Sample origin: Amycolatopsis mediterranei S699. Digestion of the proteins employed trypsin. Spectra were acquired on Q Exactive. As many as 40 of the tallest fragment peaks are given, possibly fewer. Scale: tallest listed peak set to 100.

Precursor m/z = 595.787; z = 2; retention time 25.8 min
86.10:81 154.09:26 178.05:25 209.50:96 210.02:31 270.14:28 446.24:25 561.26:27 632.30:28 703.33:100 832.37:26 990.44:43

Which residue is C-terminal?
Residue: arginine (R).

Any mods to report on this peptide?
Modifications to report: none.

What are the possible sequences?
LSSAEAADAEAR
Probability: 99%

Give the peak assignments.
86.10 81 Imm-L/I
154.09 26 ?
178.05 25 ?
209.50 96 ?
210.02 31 ?
270.14 28 b3-H2O
446.24 25 y4
561.26 27 y5
632.30 28 y6
703.33 100 y7
832.37 26 y8
990.44 43 y10

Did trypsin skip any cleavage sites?
None.